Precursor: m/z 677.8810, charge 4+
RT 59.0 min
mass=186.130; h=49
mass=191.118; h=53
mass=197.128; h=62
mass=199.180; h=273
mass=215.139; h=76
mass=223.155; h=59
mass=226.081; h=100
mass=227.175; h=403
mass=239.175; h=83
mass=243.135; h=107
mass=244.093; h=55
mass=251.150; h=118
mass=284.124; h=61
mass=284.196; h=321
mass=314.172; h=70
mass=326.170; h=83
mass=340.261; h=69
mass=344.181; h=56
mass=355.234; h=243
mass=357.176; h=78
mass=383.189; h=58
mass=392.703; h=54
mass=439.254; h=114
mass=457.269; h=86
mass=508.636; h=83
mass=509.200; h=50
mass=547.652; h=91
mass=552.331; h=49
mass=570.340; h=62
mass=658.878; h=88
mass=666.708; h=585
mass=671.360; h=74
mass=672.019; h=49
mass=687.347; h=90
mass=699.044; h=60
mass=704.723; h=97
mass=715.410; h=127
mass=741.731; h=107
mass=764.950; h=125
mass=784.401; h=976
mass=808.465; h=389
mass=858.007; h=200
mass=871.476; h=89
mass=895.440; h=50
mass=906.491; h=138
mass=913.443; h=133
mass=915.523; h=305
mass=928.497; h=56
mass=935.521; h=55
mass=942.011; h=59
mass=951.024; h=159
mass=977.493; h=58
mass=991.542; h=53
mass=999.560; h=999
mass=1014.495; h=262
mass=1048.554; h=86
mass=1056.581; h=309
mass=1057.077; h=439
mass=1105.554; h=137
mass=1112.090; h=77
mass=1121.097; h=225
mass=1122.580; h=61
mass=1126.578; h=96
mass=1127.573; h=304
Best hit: AIVAIENPADVSVISSRNTGQRAVLK
Match probability: 90%
Modified residues: none
Monoisotopic mass: 2707.4981 Da
Mass error: -1.2 ppm
Explained intensity: 54%
Cleavages seen: 11 of 25
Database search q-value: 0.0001
Protein: Small ribosomal subunit protein uS2 (Rpsa, P14206)
Position in protein: 64-89
Taxon: Mus musculus
Observed mass: 2707.495 Da
Matched peaks:
mz,ion
215.139,internal IE-CO
226.081,internal EN-H2O
243.135,internal IE
244.093,internal EN
284.124,internal PAD
284.196,b3
314.172,internal AIE
355.234,b4
357.176,internal IEN
658.878,y12++
666.708,y19+++
704.723,y20+++
715.410,y13++
764.950,y14++
808.465,b8
858.007,y16++
906.491,y17-H2O++
915.523,y17++
942.011,y18-H2O++
951.024,y18++
977.493,b10-NH3
999.560,y19++
1056.581,y20++
1057.077,y20++ isotope
1112.090,y21-H2O++
1121.097,y21++

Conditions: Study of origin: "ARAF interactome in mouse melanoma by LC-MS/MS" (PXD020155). The origin of the sample is Mus musculus. Recorded for this sample: strain: NRAS-mutated mouse melanoma cells; material: cultured melanoma cells; medium: HAM F-12 with 10% fetal bovine serum; extract: anti-ARAF immunoprecipitation, on-bead tryptic digest. Protease for the digest: trypsin. Instrument = Q Exactive HF-X; fragmentation = HCD.